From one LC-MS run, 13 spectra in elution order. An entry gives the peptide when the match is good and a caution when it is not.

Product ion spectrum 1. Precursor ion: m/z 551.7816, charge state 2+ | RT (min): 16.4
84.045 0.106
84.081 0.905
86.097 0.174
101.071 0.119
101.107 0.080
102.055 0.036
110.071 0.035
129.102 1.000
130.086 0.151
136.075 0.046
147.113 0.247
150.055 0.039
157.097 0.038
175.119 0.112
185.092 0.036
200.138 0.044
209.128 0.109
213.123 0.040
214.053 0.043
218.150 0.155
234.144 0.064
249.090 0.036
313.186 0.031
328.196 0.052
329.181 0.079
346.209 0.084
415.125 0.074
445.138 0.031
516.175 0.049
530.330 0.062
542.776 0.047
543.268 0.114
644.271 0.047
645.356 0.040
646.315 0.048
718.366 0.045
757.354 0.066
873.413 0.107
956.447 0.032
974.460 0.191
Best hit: KTC(nem)DALQAK
Estimated confidence: very high, 99%
Alternatives: none close
Explained intensity: 86% | From protein: proton-translocating NAD(P)(+) transhydrogenase (Nnt, A0A8I6A0P0) | Species: Rattus norvegicus
Identified fragments:
y(1)	147.113
y(2)	218.150
y(3)	346.209
y(5)	530.330
y(6)	645.356
y(7)	873.413
y(8)	974.460
b(5)	644.271
b(6)	757.354
b(8)	956.447
y(1)-H2O	129.102
y(1)-NH3	130.086
y(2)-H2O	200.138
y(3)-H2O	328.196
y(3)-NH3	329.181
b(2)-NH3	213.123
a(1)	101.107
precursor-H2O^2	542.776
precursor-NH3^2	543.268
internal ALQ	313.186
internal C(nem)DA	415.125
internal TC(nem)D	445.138
internal TC(nem)DA	516.175
imm Q-NH3	84.045
imm K-NH3	84.081
imm L/I	86.097
imm Q	101.071

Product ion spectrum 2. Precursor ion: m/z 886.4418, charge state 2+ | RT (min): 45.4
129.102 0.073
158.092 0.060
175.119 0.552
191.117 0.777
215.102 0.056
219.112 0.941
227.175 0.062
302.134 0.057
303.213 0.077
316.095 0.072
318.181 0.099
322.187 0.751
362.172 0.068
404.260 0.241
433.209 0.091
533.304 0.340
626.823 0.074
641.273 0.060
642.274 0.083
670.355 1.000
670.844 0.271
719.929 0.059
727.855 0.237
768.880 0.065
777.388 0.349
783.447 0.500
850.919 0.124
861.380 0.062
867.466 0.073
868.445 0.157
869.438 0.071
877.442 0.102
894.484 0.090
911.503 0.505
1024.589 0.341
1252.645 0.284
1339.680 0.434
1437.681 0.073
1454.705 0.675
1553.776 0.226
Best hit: AFVDSC(nem)LQLHETKR
Estimated confidence: very high, 99%
Alternatives: none close
Explained intensity: 74% | From protein: Long-chain specific acyl-CoA dehydrogenase, mitochondrial (Acadl, P15650) | Species: Rattus norvegicus
Identified fragments:
y(1)	175.119
y(2)	303.213
y(3)	404.260
y(4)	533.304
y(6)	783.447
y(7)	911.503
y(8)	1024.589
y(9)	1252.645
y(9)^2	626.823
y(10)	1339.680
y(11)	1454.705
y(11)^2	727.855
y(12)	1553.776
y(12)^2	777.388
y(13)^2	850.919
b(2)	219.112
b(3)	318.181
b(4)	433.209
b(7)	861.380
y(1)-NH3	158.092
y(7)-NH3	894.484
y(11)-NH3	1437.681
y(12)-NH3^2	768.880
a(2)	191.117
precursor-H2O^2	877.442
internal VD	215.102
internal VDS	302.134
internal SC(nem)	316.095
internal FVD	362.172

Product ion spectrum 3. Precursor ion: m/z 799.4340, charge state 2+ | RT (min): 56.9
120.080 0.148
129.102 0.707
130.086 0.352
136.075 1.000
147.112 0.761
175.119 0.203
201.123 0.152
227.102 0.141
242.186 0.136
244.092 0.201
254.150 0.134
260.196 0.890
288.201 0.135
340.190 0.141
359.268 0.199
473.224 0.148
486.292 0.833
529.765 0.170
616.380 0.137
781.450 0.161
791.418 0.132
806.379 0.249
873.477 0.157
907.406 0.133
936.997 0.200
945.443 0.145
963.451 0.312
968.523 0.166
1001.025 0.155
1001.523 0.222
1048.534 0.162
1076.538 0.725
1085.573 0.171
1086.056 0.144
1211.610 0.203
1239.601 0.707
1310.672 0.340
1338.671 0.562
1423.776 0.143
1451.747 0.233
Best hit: RLGFSEEGSLYVLK
Estimated confidence: high, 90%
Alternatives: none close
Explained intensity: 67% | From protein: Calsequestrin-2 (Casq2, P51868) | Species: Rattus norvegicus
Identified fragments:
y(1)	147.112
y(2)	260.196
y(3)	359.268
b(9)	963.451
b(10)	1076.538
b(11)	1239.601
b(12)	1338.671
b(13)	1451.747
y(1)-H2O	129.102
y(1)-NH3	130.086
y(2)-H2O	242.186
y(12)-H2O	1310.672
b(9)-H2O	945.443
b(9)-H2O^2	473.224
b(10)-H2O^2	529.765
a(10)	1048.534
a(11)	1211.610
internal SL	201.123
imm F	120.080
imm Y	136.075

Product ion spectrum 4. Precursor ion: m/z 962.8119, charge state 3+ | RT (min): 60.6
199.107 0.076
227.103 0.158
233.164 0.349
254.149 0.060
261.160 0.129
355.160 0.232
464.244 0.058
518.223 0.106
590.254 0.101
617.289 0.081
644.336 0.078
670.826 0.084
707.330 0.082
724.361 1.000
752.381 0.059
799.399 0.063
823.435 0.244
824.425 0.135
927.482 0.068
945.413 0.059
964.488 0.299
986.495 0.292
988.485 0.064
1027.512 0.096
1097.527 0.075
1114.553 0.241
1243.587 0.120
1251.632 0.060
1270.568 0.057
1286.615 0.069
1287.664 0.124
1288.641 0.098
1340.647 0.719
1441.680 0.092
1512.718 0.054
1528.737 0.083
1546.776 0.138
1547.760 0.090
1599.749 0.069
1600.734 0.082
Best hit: FIWTNHKFNVSATPEQYVPYSTTR
Estimated confidence: very high, 99%
Alternatives: none close
Explained intensity: 77%
Identified fragments:
y(4)	464.244
y(6)	724.361
y(7)	823.435
y(8)	986.495
y(9)	1114.553
y(10)	1243.587
y(11)	1340.647
y(11)^2	670.826
y(12)	1441.680
y(13)	1512.718
y(14)	1599.749
b(2)	261.160
b(6)	799.399
b(7)	927.482
b(10)	1287.664
b(10)^2	644.336
b(13)	1546.776
y(6)-NH3	707.330
y(9)-NH3	1097.527
a(2)	233.164
internal TP	199.107
internal PE	227.103
internal PEQ	355.160
internal PEQY	518.223
internal PEQYV	617.289

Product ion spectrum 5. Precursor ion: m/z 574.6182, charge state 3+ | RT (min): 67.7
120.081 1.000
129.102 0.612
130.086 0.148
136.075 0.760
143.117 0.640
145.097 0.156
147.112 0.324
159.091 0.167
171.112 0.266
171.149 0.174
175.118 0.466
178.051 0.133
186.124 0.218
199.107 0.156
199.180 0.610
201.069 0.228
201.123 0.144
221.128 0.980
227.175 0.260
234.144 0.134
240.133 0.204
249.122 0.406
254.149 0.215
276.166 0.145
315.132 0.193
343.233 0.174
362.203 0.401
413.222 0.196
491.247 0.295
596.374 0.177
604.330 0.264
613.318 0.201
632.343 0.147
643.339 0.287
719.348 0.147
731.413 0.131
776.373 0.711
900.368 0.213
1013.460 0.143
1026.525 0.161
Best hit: LIAAYC(nem)SVGDIEGASK
Estimated confidence: very high, 99%
Alternatives: none close
Explained intensity: 38% | From protein: Leucine-rich PPR motif-containing protein, mitochondrial (Lrpprc, Q5SGE0) | Species: Rattus norvegicus
Identified fragments:
y(1)	147.112
y(2)	234.144
y(4)	362.203
y(5)	491.247
y(6)	604.330
y(7)	719.348
y(8)	776.373
b(2)	227.175
y(1)-H2O	129.102
y(1)-NH3	130.086
a(2)	199.180
imm Y	136.075

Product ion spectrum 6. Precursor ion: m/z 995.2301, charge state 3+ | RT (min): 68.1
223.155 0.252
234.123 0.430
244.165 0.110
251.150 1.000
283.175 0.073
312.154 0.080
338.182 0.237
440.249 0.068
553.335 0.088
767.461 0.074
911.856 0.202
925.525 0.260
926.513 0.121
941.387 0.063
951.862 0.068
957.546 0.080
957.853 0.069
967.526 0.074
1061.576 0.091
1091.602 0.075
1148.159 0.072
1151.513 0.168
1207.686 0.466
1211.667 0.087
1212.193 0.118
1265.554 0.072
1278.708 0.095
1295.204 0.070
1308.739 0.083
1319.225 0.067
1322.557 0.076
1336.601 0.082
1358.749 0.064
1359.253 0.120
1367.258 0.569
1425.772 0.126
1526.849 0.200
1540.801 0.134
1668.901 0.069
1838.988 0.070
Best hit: IHPVDKLTIQGLKDFAPGKPLNC(nem)IIK
Estimated confidence: high, 90%
Alternatives: none close
Explained intensity: 56% | From protein: Aconitate hydratase, mitochondrial (Aco2, Q9ER34) | Species: Rattus norvegicus
Identified fragments:
y(7)	925.525
y(10)	1207.686
y(11)	1278.708
y(12)	1425.772
y(13)	1540.801
y(14)	1668.901
y(16)	1838.988
y(21)^2	1211.667
y(24)^2	1367.258
b(2)	251.150
y(24)-NH3^2	1358.749
a(2)	223.155
internal PGK	283.175
internal PVD	312.154
internal PVDK	440.249
y(24)-NH3^2 iso1	1359.253

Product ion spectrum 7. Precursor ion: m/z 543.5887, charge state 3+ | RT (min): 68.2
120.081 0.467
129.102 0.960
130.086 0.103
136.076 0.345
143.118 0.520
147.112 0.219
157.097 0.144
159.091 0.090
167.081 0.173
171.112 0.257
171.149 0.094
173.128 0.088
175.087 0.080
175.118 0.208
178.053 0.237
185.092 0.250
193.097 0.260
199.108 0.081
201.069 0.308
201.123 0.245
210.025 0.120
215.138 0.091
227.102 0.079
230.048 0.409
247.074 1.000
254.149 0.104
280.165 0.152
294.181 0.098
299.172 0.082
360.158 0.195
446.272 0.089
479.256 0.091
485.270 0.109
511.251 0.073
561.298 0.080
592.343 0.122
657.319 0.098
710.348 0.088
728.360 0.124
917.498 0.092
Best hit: AVTEGAQAVEEPSIC(nem)
Estimated confidence: high, 90%
Alternatives: none close
Explained intensity: 30% | From protein: NADH-ubiquinone oxidoreductase 75 kDa subunit, mitochondrial (Ndufs1, Q66HF1) | Species: Rattus norvegicus
Identified fragments:
y(1)	247.074
y(2)	360.158
b(2)	171.112
b(7)	657.319
b(8)	728.360
b(3)-H2O	254.149
b(6)-H2O	511.251
b(8)-H2O	710.348
a(2)	143.118
internal QAV	299.172

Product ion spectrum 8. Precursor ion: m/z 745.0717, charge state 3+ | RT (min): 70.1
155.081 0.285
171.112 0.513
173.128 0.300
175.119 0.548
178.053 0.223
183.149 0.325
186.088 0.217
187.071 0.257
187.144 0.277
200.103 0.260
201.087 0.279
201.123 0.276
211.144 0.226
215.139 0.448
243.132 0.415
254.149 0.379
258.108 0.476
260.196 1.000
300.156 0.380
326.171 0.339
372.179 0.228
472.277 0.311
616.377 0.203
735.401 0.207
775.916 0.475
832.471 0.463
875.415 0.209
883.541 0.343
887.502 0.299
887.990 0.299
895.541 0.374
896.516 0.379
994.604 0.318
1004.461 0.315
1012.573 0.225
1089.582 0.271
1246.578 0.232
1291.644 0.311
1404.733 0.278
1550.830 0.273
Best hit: LGEAAQLSC(nem)QIVGRPLPDIK
Estimated confidence: high, 90%
Alternatives: none close
Explained intensity: 41% | From protein: Titin (Ttn, A0A8I5ZUN3) | Species: Rattus norvegicus
Identified fragments:
y(2)	260.196
y(4)	472.277
y(8)	895.541
y(9)	994.604
y(13)	1550.830
y(13)^2	775.916
y(14)^2	832.471
b(2)	171.112
b(3)	300.156
y(15)-H2O^2	887.502
y(15)-NH3^2	887.990
internal GEA	258.108
internal LPD	326.171

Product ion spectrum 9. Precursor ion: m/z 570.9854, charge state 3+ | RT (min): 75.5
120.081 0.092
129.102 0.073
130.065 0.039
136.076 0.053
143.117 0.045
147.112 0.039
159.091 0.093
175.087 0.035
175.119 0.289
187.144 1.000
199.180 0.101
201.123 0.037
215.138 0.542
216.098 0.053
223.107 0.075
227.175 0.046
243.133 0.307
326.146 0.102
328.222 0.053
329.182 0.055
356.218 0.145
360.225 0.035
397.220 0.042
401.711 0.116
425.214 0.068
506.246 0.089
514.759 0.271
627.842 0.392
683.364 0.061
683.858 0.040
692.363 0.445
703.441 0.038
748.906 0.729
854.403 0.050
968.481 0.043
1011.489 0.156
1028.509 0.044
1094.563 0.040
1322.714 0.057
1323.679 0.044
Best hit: TLLELIPELRENDR
Estimated confidence: high, 90%
Alternatives: none close
Explained intensity: 79% | From protein: Leucine-rich PPR motif-containing protein, mitochondrial (Lrpprc, Q5SGE0) | Species: Rattus norvegicus
Identified fragments:
y(1)	175.119
y(6)^2	401.711
y(8)	1028.509
y(8)^2	514.759
y(10)^2	627.842
y(11)^2	692.363
y(12)^2	748.906
b(2)	215.138
b(3)	328.222
y(8)-NH3	1011.489
y(8)-NH3^2	506.246
y(11)-H2O^2	683.364
a(2)	187.144
internal LL-CO	199.180
internal LL	227.175
internal LE	243.133
internal LLE	356.218

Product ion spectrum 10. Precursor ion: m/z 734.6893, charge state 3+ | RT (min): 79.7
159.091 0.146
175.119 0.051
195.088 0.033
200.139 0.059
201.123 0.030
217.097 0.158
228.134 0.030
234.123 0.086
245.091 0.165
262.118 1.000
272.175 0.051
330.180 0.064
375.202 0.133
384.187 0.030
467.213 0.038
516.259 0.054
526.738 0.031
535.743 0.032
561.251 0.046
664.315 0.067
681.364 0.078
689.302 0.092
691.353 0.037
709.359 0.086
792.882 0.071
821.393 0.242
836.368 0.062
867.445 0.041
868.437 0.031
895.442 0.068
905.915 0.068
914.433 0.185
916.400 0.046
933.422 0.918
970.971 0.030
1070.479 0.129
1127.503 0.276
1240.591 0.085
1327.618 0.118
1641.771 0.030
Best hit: FNIWGGSLSLGHPFGATGC(nem)R
Estimated confidence: very high, 99%
Alternatives: none close
Explained intensity: 86% | From protein: Trifunctional enzyme subunit beta, mitochondrial (Hadhb, Q60587) | Species: Rattus norvegicus
Identified fragments:
y(1)	175.119
y(4)	561.251
y(6)	689.302
y(7)	836.368
y(8)	933.422
y(8)^2	467.213
y(9)	1070.479
y(9)^2	535.743
y(10)	1127.503
y(11)	1240.591
y(12)	1327.618
y(12)^2	664.315
y(15)^2	792.882
y(16)	1641.771
y(16)^2	821.393
y(17)^2	914.433
y(18)^2	970.971
b(2)	262.118
b(3)	375.202
y(8)-NH3	916.400
y(9)-H2O^2	526.738
y(17)-NH3^2	905.915
b(2)-NH3	245.091
a(2)	234.123
internal GH	195.088
internal NI-CO	200.139
internal SL	201.123
internal NI	228.134
imm W	159.091

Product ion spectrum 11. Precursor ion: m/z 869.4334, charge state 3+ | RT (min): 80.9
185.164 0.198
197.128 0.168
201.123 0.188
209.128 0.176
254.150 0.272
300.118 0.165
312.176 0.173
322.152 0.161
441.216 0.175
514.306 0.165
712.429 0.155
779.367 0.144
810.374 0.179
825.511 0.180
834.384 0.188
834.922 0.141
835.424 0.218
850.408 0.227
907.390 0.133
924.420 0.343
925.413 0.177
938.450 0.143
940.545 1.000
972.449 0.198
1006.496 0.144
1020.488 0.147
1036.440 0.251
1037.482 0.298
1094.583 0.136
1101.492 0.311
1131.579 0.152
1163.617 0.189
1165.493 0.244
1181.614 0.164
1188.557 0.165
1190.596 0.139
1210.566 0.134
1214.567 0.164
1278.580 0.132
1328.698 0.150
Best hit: ERISLLLDPGSFLESDM(ox)FVEHR
Estimated confidence: high, 90%
Alternatives: none close
Explained intensity: 43% | From protein: Propionyl-CoA carboxylase beta chain, mitochondrial (Pccb, P07633) | Species: Rattus norvegicus
Identified fragments:
y(2)	312.176
y(3)	441.216
y(6)	834.384
y(8)	1036.440
y(9)	1165.493
y(10)	1278.580
b(6)	712.429
b(7)	825.511
b(8)	940.545
b(12)	1328.698
y(8)-CH4SO	972.449
y(9)-CH4SO	1101.492
y(10)-CH4SO	1214.567
b(11)-H2O	1163.617

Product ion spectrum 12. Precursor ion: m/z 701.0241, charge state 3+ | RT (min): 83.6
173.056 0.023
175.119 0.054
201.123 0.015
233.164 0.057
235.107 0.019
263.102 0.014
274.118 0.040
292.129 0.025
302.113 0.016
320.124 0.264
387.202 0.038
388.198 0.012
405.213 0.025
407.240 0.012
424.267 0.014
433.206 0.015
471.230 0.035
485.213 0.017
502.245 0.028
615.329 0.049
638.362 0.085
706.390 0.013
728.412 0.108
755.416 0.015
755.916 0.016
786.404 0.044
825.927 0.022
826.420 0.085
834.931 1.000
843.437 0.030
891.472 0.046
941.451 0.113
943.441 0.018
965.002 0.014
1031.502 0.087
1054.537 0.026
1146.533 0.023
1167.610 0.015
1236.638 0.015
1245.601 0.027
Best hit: GDFIPGLRVDGMDILC(nem)VR
Estimated confidence: very high, 99%
Alternatives: none close
Explained intensity: 83%
Identified fragments:
y(1)	175.119
y(3)	502.245
y(4)	615.329
y(5)	728.412
y(6)	843.437
y(8)	1031.502
y(9)	1146.533
y(10)	1245.601
y(13)^2	786.404
y(14)^2	834.931
y(15)^2	891.472
y(16)^2	965.002
b(2)	173.056
b(3)	320.124
b(4)	433.206
y(3)-NH3	485.213
y(6)-NH3	826.420
y(14)-H2O^2	825.927
b(3)-H2O	302.113
a(3)	292.129
a(4)	405.213
internal DF-CO	235.107
internal DF	263.102
internal PGLR	424.267
internal PGLRVD	638.362

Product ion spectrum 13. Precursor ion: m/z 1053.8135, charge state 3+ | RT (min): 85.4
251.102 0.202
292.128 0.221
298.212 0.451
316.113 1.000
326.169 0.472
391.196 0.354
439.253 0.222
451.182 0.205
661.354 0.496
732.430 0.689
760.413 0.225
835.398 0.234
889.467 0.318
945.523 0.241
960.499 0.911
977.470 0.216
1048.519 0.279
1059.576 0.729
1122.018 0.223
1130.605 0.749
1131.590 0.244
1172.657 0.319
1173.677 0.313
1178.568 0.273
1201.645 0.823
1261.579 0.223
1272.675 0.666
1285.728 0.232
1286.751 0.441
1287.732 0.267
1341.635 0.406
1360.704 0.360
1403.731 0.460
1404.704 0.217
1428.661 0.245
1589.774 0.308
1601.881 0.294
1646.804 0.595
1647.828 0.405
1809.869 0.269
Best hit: AEDYPIDLYYLM(ox)DLSYSMKDDLENVK
Estimated confidence: low, 60%
Alternatives: none close
Identified fragments:
y(8)	960.499
y(10)	1178.568
y(11)	1341.635
y(12)	1428.661
y(18)^2	1122.018
b(3)	316.113
Another precursor seems to contribute: ALIYGGEMAAAVAEVSEQLGK, 2+, precursor 1054.05. Ions: b(3) 298.212, y(6) 661.354, b(8) 835.398, y(8) 889.467, b(10) 977.470, b(11) 1048.519, y(11) 1130.605, y(12) 1201.645, y(13) 1272.675, y(16) 1589.774, y(17) 1646.804, y(18) 1809.869

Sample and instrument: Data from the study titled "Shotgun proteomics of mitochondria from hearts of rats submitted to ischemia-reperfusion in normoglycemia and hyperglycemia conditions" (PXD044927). Species sampled: Rattus norvegicus. Sample details: material: cardiac mitochondria; treatment: ex vivo ischemia-reperfusion; medium: hyperglycemic Krebs-Henseleit buffer. Protein cleavage by trypsin. Instrument | Q Exactive HF.